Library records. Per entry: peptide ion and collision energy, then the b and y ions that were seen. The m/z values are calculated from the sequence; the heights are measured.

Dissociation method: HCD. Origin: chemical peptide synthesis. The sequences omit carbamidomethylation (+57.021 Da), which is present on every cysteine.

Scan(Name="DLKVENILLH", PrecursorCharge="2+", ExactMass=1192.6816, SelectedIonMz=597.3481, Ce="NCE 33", masses=[156.077,229.118,269.161,357.213,382.245,456.282,483.293,495.329,539.835,585.324,609.372,699.367,738.414,812.451,837.483,925.535,965.578,1038.619], heights=[100,5,31,5,10,12,37,3,14,4,6,4,16,6,20,5,4,3], label=["y1","b2","y2","b3","y3","b4","y8++","y4","y9++","b5","y5","b6","y6","b7","y7","b8","y8","b9"])

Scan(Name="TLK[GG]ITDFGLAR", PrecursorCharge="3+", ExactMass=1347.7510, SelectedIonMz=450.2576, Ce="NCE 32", masses=[175.119,180.124,215.139,246.156,282.169,359.240,393.721,416.262,457.277,563.330,567.817,570.361,678.357,779.405,786.436,892.489], heights=[15,1,13,21,5,17,1,100,23,50,5,7,30,37,5,9], label=["y1","y3++","b2","y2","y5++","y3","b6++","y4","b3","y5","y9++","b4","y6","y7","b6","y8"])

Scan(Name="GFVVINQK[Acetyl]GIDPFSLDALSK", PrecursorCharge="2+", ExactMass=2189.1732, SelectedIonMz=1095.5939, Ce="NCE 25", masses=[205.097,234.145,304.166,403.234,418.266,516.318,533.293,630.361,646.377,733.409,758.420,837.938,894.481,928.525,944.015,977.530,985.547,1092.557,1098.631,1205.641,1213.658,1262.663,1432.768,1560.827,1674.870], heights=[6,18,38,43,6,26,18,6,6,8,8,9,37,41,25,66,8,58,15,15,14,100,29,16,31], label=["b2","y2","b3","b4","y4","b5","y5","b6","y6","y7","b7","y15++","y16++","b8","y17++","y9","b9","y10","b10","y11","b11","y12","y13","y14","y15"])